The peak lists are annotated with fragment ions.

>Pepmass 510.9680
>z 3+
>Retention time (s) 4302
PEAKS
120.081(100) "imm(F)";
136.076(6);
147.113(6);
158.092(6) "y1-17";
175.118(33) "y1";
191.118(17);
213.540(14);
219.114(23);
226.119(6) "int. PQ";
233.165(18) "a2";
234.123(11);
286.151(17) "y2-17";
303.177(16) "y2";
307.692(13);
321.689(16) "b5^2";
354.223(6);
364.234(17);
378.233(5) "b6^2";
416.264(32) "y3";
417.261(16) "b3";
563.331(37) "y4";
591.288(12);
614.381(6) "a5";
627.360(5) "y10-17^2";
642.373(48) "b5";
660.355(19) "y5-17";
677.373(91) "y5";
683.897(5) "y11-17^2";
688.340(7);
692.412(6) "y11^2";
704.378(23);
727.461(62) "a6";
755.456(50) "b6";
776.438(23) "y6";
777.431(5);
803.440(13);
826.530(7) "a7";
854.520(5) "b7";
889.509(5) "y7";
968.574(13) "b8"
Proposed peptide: FLRPQLVNFLQR
Reliability: 0.99
Mods: none | Formula: C72H115N21O16 | Calculated monoisotopic mass: 1529.8831 Da | Mass error: -0.6 ppm | Backbone bonds with an ion: 9 of 11 | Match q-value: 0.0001

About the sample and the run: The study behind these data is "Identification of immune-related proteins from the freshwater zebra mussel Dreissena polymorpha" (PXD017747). Species of origin: Dreissena polymorpha. Proteins were cut into peptides with trypsin. Instrument = Q Exactive HF.